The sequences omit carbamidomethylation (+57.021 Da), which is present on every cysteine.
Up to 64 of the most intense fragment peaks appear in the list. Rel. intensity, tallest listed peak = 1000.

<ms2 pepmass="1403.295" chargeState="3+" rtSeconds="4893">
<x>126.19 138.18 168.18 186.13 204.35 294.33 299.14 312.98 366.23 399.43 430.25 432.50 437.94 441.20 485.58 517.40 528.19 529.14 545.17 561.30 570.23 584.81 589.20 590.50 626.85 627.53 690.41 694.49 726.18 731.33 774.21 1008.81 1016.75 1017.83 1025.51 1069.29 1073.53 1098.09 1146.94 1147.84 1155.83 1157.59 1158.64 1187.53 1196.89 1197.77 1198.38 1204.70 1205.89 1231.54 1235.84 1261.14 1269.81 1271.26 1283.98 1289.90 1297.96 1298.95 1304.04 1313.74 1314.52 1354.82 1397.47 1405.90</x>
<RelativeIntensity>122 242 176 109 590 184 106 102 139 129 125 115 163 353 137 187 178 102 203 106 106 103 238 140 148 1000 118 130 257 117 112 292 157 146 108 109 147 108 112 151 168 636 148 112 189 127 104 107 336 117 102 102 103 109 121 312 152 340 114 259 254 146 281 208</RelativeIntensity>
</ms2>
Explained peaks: 294.33 -> y2+, 441.20 -> y3+, 561.30 -> a5+, 570.23 -> y4+, 589.20 -> b5+, 627.53 -> y5+, 1073.53 -> b20-H2O++, 1157.59 -> y10+, 1158.64 -> y10+ M+1, 1205.89 -> b22++, 1269.81 -> b23++, 1297.96 -> b24++, 1313.74 -> y12+, 1354.82 -> b25++
Best match: DYGPRPDADSESDNSDNNTIFVQGLGEGVSTDQVGEFFK isolated at M+1 [70%]
Neutral mass: 4206.863 Da (M+1 peak)

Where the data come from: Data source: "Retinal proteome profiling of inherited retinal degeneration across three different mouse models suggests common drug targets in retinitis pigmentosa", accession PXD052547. The sample was prepared from Mus musculus. Sample conditions: material: retina; genotype: RhoP23H/WT heterozygous; health: retinitis pigmentosa model (autosomal dominant). Enzyme used for proteolysis: trypsin. These are HCD spectra acquired on Orbitrap Fusion Lumos. The fragment scans are low resolution (about ±0.5 m/z).